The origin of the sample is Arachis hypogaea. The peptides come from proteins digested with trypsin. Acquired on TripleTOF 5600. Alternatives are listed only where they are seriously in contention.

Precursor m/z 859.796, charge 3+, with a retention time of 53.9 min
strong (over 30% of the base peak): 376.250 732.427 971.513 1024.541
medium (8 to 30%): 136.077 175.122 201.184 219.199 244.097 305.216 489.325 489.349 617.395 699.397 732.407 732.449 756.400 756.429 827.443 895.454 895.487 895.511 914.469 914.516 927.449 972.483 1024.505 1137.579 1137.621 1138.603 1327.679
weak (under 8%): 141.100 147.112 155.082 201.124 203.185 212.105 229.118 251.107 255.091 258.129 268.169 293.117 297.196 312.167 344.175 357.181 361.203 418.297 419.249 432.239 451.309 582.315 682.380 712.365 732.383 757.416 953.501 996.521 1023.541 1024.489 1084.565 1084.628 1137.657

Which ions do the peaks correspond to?
175.122,y1
361.203,y2
432.239,y3
699.397,y6
756.429,y7
827.443,y8
914.469,y9
971.513,y10
1327.679,y13
376.250,b1
489.325,b2
617.395,b3
732.427,b4
895.487,b5
1024.541,b6
1137.621,b7
344.175,y2-NH3
682.380,y6-NH3
953.501,y10-H2O
712.365,y14-NH3^2
972.483,y18-NH3^2
155.082,internal GP
201.124,internal LD-CO
212.105,internal GPG
229.118,internal LD
268.169,internal PGL
293.117,internal YE
357.181,internal LQD
136.077,imm Y
305.216,tag ion

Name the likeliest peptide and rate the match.
(itraq8)-ALQDYELLDQIGSAGPGLAWR, probability 99%

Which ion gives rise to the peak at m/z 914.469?
The ion at m/z 914.469 is y9, corresponding to the last 9 residues (SAGPGLAWR), charge 1+.

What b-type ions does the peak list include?
b1, b2, b3, b4, b5, b6 and b7.